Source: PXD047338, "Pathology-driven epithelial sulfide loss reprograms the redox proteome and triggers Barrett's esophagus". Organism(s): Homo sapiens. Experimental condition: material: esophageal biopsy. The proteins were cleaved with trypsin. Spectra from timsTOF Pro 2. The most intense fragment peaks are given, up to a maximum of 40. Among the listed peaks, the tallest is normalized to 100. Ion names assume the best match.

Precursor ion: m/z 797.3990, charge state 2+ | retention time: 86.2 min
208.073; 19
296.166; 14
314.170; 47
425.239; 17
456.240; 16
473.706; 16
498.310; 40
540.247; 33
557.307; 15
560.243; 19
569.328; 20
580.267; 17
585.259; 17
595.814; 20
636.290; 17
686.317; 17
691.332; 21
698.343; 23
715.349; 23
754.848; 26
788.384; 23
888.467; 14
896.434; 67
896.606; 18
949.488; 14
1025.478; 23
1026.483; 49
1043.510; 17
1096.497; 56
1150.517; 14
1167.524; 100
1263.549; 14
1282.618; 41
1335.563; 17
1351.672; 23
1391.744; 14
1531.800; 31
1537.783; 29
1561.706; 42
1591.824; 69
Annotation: 896.434 y7+, 1025.478 y8+, 1096.497 y9+, 1167.524 y10+, 1351.672 y12+, 314.170 b3+, 569.328 b6+, 540.247 y9-NH3++, 1150.517 y10-NH3+, 296.166 b3-H2O+, 788.384 precursor-H2O++
Assignment: LEALAAEFSSNWQK
Chance of being right: 90%
Mods: none
Molecular formula: C72H108N18O23
Monoisotopic mass: 1592.7835 Da
Precursor mass error: -0.0 ppm
Explained intensity: 38%
Backbone bonds with an ion: 6 of 13
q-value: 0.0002
From protein: SUN domain-containing protein 2 (SUN2, Q9UH99)